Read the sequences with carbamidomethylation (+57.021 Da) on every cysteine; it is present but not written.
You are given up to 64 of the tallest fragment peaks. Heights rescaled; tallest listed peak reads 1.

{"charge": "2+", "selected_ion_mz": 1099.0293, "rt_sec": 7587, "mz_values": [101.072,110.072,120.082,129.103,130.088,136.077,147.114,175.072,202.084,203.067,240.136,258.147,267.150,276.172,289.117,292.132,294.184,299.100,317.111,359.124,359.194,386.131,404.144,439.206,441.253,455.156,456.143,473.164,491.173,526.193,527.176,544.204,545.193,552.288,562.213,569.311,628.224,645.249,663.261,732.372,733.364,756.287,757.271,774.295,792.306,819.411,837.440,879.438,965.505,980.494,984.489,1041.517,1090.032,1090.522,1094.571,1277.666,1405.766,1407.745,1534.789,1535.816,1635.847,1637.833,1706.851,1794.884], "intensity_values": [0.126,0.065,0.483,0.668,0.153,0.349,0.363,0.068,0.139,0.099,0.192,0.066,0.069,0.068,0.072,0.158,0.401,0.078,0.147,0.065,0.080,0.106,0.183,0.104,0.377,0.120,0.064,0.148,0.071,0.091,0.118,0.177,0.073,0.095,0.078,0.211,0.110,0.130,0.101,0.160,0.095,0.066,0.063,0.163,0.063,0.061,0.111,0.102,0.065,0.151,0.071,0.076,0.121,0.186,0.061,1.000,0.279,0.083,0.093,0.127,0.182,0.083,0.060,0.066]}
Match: DSNSSATEKPSLTFYQFFK
How sure: 99%
PTMs: none
Molecular formula: C100H145N23O33
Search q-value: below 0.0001
From protein: Diacylglycerol kinase (CAALFM_C200790CA, Q5AD22)
Measured neutral mass: 2196.044 Da
Residues the ladder does not order: P10-L12
Explained peaks:
1277.666 → y10
129.103 → y1-H2O
120.082 → F immonium
294.184 → y2
441.253 → y3
147.114 → y1
136.077 → Y immonium
1405.766 → y11
569.311 → y4
240.136 → int. EK-H2O
1090.522 → prec-NH3(2+)
404.144 → b4
1635.847 → y13
544.204 → b6-H2O
774.295 → b8-H2O
732.372 → y5
292.132 → int. YQ
130.088 → y1-NH3
980.494 → y7
473.164 → b5-H2O
317.111 → b3
202.084 → int. SN
645.249 → b7-H2O
101.072 → Q immonium
1090.032 → prec-H2O(2+)
386.131 → b4-H2O
879.438 → y6
663.261 → b7
203.067 → b2
552.288 → y4-NH3
1534.789 → y12
359.194 → int. TEK
562.213 → b6
299.100 → b3-H2O
1041.517 → y18(2+)
545.193 → b6-NH3
289.117 → a3
491.173 → b5
276.172 → y2-H2O
175.072 → a2
258.147 → int. EK
792.306 → b8

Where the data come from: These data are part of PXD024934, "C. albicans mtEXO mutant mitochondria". The analysed material came from Candida albicans. Sample details: material: isolated mitochondria; extract: FASP trypsin digest. Protease used: trypsin. Fragmentation was carried out by HCD, with LTQ Orbitrap Elite as the instrument.